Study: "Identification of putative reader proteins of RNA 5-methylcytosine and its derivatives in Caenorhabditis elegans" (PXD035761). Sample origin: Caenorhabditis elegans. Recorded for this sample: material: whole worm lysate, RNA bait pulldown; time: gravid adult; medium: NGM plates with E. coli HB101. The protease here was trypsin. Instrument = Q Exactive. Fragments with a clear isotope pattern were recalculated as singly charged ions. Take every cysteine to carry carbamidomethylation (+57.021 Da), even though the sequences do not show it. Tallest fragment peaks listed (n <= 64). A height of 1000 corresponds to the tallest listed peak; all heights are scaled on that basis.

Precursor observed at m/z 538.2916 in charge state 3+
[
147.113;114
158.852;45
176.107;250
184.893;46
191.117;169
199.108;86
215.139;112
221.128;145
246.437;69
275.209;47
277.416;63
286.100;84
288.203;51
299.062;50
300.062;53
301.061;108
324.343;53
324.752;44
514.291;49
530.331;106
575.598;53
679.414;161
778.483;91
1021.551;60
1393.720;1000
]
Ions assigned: y1 (147.113); y2 (275.209); y6 (679.414); y7 (778.483); a2 (221.128)
Best match: FTEITNEVSGFIKK, 0.90
Modified residues: none | Calculated mass: 1611.8508 Da | Intensity explained: 18% | Bonds covered: 4 of 13